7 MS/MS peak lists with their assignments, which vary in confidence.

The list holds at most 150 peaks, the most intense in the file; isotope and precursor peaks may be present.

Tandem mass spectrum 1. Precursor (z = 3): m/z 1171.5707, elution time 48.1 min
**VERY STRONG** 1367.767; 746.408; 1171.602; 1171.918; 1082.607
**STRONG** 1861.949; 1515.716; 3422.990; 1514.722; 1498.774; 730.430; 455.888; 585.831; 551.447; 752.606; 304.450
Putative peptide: ERPTPADGIWDYLHFADC[+57.0215]PSTPELVQDLIR at M+1
How sure: 0.60
Peak annotations:
1082.607	y9
1367.767	y12
1514.722	b13
1515.716	b13 M+1

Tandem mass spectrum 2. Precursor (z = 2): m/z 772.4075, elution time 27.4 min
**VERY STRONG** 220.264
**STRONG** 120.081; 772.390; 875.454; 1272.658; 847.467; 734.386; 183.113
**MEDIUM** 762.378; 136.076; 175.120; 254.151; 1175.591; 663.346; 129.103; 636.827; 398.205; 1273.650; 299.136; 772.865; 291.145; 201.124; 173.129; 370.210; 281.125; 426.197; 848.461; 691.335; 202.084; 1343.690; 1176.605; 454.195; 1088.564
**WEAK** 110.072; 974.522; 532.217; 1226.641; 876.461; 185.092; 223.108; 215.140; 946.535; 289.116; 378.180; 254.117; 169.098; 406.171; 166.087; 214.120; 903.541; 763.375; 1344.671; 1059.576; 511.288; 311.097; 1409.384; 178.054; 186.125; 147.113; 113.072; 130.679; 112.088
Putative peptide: VTAPSNVLASVQS[+27.9949]SR
How sure: 0.30
Alternative assignments: VTAPSNVLASVQSS[+27.9949]R (confidence 0.30); VTAPSNVLAS[+27.9949]VQSSR (confidence 0.30)
Peak annotations (first sequence):
112.088	imm(R-NH3)
173.129	a2
175.120	y1
183.113	b2-H2O
201.124	b2
254.151	b3-H2O
281.125	int. PSN-H2O
299.136	int. PSN
398.205	int. PSNV
511.288	int. PSNVL
636.827	y12++
663.346	y13-H2O++
691.335	y6
762.378	y7
763.375	y7 M+1
875.454	y8
876.461	y8 M+1
974.522	y9
1088.564	y10
1175.591	y11
1272.658	y12
1343.690	y13

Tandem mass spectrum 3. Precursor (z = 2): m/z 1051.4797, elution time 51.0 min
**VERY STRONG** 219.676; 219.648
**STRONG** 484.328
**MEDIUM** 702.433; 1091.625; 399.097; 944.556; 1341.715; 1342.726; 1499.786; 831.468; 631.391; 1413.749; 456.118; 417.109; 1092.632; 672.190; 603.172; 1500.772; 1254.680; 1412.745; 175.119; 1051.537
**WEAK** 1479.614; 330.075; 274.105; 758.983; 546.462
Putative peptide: C[+39.9949]EGSGESASYFLEAFPVLR
How sure: 0.70
Peak annotations:
175.119	y1
274.105	int. EGS
330.075	b3
399.097	b4-H2O
417.109	b4
456.118	b5-H2O
484.328	y4
603.172	b6
631.391	y5
672.190	b7-H2O
702.433	y6
831.468	y7
944.556	y8
1091.625	y9
1092.632	y9 M+1
1254.680	y10
1341.715	y11
1342.726	y11 M+1
1412.745	y12
1413.749	y12 M+1
1499.786	y13

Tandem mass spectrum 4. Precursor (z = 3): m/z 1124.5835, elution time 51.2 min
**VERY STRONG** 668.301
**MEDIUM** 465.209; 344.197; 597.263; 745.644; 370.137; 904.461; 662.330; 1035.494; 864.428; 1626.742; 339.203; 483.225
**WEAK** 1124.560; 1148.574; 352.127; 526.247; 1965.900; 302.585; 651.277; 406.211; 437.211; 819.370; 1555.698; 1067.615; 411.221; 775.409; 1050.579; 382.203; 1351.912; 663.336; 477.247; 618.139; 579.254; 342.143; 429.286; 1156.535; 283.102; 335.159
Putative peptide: VTLLQNDGILPQLPLEADYELMELNAAMQK at M+1
How sure: 0.90
Monoisotopic mass: 3369.7200 Da
Cleavages seen: 11 of 29
Peak annotations:
339.203	int. LPQ
406.211	y3
411.221	int. PLEA
477.247	y4
526.247	int. PLEAD
662.330	y6
663.336	y6 M+1
775.409	y7
904.461	y8
1035.494	y9
1050.579	b10-NH3
1067.615	b10
1148.574	y10
1555.698	y13
1626.742	y14
1965.900	y17

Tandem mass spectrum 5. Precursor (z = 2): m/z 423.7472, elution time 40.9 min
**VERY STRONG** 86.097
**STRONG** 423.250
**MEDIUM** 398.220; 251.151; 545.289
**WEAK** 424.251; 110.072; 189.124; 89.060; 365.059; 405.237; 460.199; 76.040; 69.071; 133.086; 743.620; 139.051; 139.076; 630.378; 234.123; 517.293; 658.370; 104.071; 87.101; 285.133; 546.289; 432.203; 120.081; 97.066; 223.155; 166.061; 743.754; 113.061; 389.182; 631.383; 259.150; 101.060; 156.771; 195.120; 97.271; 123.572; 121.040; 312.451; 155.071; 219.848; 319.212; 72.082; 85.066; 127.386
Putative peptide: LHFFLIG
How sure: 0.95
Monoisotopic mass: 845.4800 Da
Mass error: -0.1 ppm
Cleavages seen: 5 of 6
Termini: one end was not made by the enzyme
Peak annotations:
76.040	y1
86.097	imm(L/I)
87.101	imm(L/I) M+1
110.072	imm(H)
120.081	imm(F)
189.124	y2
223.155	a2
251.151	b2
285.133	int. HF
398.220	b3
432.203	int. HFF
517.293	a4
545.289	b4
546.289	b4 M+1
630.378	a5
631.383	a5 M+1
658.370	b5

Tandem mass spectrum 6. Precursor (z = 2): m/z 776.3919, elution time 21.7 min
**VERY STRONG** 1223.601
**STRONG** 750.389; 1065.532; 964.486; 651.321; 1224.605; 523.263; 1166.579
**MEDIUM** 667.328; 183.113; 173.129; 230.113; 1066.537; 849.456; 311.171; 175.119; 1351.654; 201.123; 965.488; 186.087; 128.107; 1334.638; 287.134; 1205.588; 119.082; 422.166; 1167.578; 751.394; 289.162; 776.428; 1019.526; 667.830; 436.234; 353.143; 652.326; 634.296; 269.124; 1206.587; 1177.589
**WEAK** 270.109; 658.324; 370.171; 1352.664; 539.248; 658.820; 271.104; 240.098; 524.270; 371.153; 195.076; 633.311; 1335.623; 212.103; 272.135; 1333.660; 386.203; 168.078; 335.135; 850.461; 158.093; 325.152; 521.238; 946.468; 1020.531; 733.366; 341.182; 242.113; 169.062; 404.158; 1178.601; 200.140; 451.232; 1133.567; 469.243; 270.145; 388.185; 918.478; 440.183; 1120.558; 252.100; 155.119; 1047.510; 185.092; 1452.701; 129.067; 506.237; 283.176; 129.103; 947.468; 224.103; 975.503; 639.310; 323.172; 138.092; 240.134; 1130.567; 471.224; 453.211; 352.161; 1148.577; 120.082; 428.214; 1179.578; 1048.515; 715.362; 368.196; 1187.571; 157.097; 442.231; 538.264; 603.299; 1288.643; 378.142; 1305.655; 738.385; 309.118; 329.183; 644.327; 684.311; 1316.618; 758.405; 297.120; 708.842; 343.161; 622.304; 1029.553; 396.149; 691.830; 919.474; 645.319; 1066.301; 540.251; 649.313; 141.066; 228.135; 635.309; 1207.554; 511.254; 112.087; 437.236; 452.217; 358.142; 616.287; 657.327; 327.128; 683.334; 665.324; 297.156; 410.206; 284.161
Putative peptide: VTQGTTS[+27.9949]VVQSFNR
How sure: 0.90
Monoisotopic mass: 1550.7689 Da
Mass error: +0.2 ppm
Cleavages seen: 13 of 13
Peak annotations:
112.087	imm(R-NH3)
120.082	imm(F)
158.093	y1-NH3
173.129	a2
175.119	y1
183.113	b2-H2O
186.087	int. QG
200.140	int. VQ-CO
201.123	b2
212.103	int. TQ-H2O
228.135	int. VQ
230.113	int. TQ
269.124	int. TQG-H2O
272.135	y2-NH3
287.134	int. TQG
289.162	y2
311.171	b3-H2O
329.183	b3
368.196	b4-H2O
386.203	b4
388.185	int. TQGT
436.234	y3
437.236	y3 M+1
442.231	int. S[+27.9949]VVQ
469.243	b5-H2O
506.237	y4-NH3
523.263	y4
524.270	y4 M+1
603.299	y11-H2O++
633.311	y5-H2O
634.296	y5-NH3
651.321	y5
652.326	y5 M+1
667.328	y12-H2O++
667.830	y12-H2O++ M+1
733.366	y6-NH3
750.389	y6
751.394	y6 M+1
849.456	y7
850.461	y7 M+1
946.468	y8-H2O
947.468	y8-H2O M+1
964.486	y8
965.488	y8 M+1
1065.532	y9
1066.537	y9 M+1
1148.577	y10-H2O
1166.579	y10
1167.578	y10 M+1
1205.588	y11-H2O
1206.587	y11-H2O M+1
1223.601	y11
1224.605	y11 M+1
1333.660	y12-H2O
1334.638	y12-NH3
1351.654	y12
1352.664	y12 M+1
1452.701	y13

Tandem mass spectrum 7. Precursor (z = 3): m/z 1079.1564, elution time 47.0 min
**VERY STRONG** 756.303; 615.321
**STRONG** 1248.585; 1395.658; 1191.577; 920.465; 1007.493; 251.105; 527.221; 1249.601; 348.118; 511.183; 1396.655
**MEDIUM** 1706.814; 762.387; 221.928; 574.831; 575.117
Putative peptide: DYSYFDPNPGAWDPTLFGPSSGTFPQNTR at M+1
How sure: 0.90
Monoisotopic mass: 3233.4367 Da
Cleavages seen: 7 of 28
Peak annotations:
251.105	a2
348.118	b3-H2O
511.183	b4-H2O
615.321	y5
762.387	y6
920.465	y8
1007.493	y9
1191.577	y11
1248.585	y12
1395.658	y13
1396.655	y13 M+1

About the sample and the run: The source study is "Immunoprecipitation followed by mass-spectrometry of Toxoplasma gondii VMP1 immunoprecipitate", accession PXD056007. The material is from Toxoplasma gondii RH. The proteins were cleaved with trypsin. Fragmentation: HCD; instrument: Q Exactive HF.